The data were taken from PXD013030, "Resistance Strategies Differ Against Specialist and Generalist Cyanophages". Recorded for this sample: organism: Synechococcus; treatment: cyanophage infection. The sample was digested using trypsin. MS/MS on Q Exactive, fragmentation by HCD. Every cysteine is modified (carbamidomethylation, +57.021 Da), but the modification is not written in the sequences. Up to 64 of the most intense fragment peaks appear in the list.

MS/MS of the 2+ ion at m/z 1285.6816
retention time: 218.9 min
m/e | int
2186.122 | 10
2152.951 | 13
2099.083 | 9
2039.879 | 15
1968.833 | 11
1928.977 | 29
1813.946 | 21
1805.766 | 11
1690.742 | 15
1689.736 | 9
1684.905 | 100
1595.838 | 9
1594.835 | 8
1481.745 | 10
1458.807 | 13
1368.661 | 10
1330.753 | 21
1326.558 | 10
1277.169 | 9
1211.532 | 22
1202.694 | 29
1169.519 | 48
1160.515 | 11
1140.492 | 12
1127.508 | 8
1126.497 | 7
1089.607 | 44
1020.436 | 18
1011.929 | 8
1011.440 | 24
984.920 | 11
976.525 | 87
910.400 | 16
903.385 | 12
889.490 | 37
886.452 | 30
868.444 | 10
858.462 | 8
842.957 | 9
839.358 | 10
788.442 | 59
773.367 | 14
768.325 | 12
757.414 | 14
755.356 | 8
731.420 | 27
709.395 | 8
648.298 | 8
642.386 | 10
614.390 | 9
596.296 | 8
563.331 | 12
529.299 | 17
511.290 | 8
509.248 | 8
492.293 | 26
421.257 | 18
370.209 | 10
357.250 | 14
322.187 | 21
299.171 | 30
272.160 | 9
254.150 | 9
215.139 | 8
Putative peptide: ITGISGLDEPEQQLLSTGPAAAVFR
P(correct): 99%
Calculated mass: 2569.3388 Da
Measured neutral mass: 2569.349 Da
Order not fixed by the main ion series: I1-T2, P10-E11, P19-A20, F24-R25
Peak identities:
215.139 b2
254.150 b3-H2O
272.160 b3
322.187 y2
370.209 int(QQL)
421.257 y3
492.293 y4
511.290 b6-H2O
529.299 b6
563.331 y5
614.390 a7
642.386 b7
731.420 y7
757.414 b8
788.442 y8
842.957 y16++
858.462 a9
868.444 b9-H2O
886.452 b9
889.490 y9
976.525 y10
1089.607 y11
1202.694 y12
1277.169 parent-NH3++
1330.753 y13
1368.661 b13
1458.807 y14
1481.745 b14
1594.835 b15
1595.838 b15 iso1
1684.905 y16
1813.946 y17
1928.977 y18
2099.083 y20
2186.122 y21